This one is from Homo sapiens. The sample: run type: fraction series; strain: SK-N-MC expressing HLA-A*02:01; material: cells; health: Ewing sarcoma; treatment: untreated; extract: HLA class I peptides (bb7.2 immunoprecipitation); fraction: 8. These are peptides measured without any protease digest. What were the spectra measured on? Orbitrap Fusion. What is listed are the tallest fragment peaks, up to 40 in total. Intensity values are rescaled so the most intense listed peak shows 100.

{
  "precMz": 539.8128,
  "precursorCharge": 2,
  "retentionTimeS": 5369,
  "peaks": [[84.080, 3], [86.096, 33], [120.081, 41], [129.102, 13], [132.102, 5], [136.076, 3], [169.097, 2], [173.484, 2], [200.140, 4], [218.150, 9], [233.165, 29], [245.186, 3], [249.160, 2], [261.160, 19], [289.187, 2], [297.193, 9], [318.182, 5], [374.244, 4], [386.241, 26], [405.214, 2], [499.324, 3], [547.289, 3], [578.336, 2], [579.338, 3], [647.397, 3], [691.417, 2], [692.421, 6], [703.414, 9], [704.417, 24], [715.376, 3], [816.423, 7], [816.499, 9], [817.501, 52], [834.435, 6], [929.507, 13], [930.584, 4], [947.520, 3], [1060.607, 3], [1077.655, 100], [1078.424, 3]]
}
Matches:
#1 YLQAASVTLL (good, 90%)
Mods: none
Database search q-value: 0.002
Observed mass: 1077.611 Da
Residues the ladder does not order: Y1-Q3, S6-T8
Annotated peaks: y1 (132.102), y2 (245.186), b3 (405.214), b5 (547.289), b8 (834.435), b9 (947.520), b7-H2O (715.376), b8-H2O (816.423), b9-H2O (929.507), a2 (249.160), immonium L/I (86.096), immonium Y (136.076)
Probable second peptide in the scan: FLLGFIPAKA (2+, m/z 538.83): y2 (218.150), b2 (261.160), y3 (289.187), b3 (374.244), y4 (386.241), y5 (499.324), b5 (578.336), b6 (691.417), y7 (703.414), y8 (816.499)